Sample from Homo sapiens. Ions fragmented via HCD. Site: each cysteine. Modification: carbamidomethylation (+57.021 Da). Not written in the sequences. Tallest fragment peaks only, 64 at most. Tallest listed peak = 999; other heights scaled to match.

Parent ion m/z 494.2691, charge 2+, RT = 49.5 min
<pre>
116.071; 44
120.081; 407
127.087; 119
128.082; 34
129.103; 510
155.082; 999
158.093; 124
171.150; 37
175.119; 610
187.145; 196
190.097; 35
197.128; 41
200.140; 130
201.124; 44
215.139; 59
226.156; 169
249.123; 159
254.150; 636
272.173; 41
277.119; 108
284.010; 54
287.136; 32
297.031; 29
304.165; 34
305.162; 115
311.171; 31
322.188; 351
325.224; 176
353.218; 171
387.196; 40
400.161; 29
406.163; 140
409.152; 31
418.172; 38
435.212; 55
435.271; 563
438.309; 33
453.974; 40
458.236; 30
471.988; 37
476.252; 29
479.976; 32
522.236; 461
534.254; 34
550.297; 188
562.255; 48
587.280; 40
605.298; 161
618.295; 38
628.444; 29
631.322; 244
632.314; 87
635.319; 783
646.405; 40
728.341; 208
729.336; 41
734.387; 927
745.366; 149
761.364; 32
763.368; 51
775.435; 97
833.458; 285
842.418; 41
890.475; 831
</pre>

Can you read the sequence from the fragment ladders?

The precursor at m/z 494.2691 with charge 2+ has a neutral mass of 986.524 Da.

y ions: C-terminus first, starting mass water plus a proton (19.018):
y1 175.119: +156.101 = R
y2 304.165: +129.046 = E
y4 522.236: +218.071 = a gap that could be A + M(+15.99), or M + S
y5 635.319: +113.083 = L/I
y6 734.387: +99.068 = V
y7 833.458: +99.071 = V
y8 890.475: +57.017 = G
Difference between MH+ and the last y ion: 97.06 = P

Reading the b ions from the N-terminus, with a proton (1.007) as the start:
b2 155.082: +154.075 = a gap that could be G + P
b3 254.150: +99.068 = V
b4 353.218: +99.068 = V

Reading, N- to C-terminus: PGVVL<gap 218.071>ER (unresolved stretches are given as masses). Each L may be isoleucine.

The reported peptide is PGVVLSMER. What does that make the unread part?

The gap of 218.071 is SM, calculated 218.073.
Peptide mass: 986.522 Da (calculated).

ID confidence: 99%
Annotation: 127.087: a2, 155.082: b2, 158.093: y1-NH3, 175.119: y1, 201.124: int LS, 226.156: a3, 254.150: b3, 287.136: y2-NH3, 304.165: y2, 325.224: a4, 353.218: b4, 418.172: y3-NH3, 522.236: y4, 618.295: y5-NH3, 635.319: y5, 734.387: y6, 833.458: y7, 890.475: y8